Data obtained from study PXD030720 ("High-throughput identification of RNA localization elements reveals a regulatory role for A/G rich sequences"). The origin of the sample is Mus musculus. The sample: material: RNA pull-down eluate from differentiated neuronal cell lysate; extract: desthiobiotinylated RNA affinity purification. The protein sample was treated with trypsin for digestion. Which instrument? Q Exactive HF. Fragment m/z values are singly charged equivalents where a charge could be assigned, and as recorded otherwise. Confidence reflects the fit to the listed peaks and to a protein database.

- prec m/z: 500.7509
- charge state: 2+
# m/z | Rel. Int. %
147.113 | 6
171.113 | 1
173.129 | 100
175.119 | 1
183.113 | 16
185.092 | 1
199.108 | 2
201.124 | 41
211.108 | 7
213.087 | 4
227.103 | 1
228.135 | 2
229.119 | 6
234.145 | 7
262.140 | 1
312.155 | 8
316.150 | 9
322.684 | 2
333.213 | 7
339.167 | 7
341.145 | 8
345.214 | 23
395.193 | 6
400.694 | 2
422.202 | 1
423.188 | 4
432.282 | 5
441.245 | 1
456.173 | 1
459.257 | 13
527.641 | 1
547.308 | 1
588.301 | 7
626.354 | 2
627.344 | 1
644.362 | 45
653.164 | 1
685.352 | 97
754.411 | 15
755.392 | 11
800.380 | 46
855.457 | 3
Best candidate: SLDEPQPSK
Estimated probability: 0.60
Not ruled out: SLDPEQPSK (confidence 0.35)
These differ by one swap of neighbours.
Observed mass: 999.487 Da
Explained peaks under the best match: 147.113 y1, 173.129 a2, 183.113 b2-H2O, 185.092 internal-PS, 199.108 internal-EP-CO, 201.124 b2, 227.103 internal-EP, 229.119 internal-LD, 234.145 y2, 316.150 b3, 400.694 y7²⁺, 441.245 y4-H2O, 459.257 y4, 685.352 y6, 800.380 y7